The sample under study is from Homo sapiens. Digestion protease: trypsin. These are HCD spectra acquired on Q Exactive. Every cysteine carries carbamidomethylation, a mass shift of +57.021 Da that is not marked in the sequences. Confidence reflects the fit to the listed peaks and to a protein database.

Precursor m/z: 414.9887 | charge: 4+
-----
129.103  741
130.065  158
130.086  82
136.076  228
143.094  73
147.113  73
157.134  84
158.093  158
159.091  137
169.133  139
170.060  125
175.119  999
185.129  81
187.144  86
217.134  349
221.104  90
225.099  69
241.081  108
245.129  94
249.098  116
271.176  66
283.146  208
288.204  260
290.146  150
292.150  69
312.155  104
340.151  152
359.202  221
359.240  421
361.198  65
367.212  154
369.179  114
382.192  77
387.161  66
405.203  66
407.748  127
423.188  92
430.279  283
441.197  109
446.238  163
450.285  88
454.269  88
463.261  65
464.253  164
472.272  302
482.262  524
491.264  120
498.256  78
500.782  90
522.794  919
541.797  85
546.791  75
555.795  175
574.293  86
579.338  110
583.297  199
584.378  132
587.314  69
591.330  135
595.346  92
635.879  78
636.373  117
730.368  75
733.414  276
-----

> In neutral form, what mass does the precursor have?
M = (m/z − 1.00728) × 4 = 1655.926 Da.

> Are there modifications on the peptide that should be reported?
No, none to report.

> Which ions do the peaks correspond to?
  175.119 y1+
  288.204 y2+
  359.240 y3+
  430.279 y4+
  407.748 y7++
  472.272 y8++
  522.794 y9++
  579.338 y10++
  635.879 y11++
  158.093 y1-NH3+
  271.176 y2-NH3+
  463.261 y8-H2O++
  241.081 b2-H2O+
  369.179 b3-H2O+
  482.262 b4-H2O+
  595.346 b5-H2O+
  555.795 b9-H2O++
  157.134 internal AL-CO
  185.129 internal AL

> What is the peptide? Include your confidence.
EEKLLTEREVAALR
Reliability: almost certain

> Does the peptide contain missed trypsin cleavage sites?
Missed sites: 2, after K3 and R8.

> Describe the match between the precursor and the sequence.
Computed m/z 414.9874, giving +3.0 ppm error.

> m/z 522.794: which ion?
m/z 522.794 represents y9++, namely the last 9 residues (TEREVAALR), charge 2+.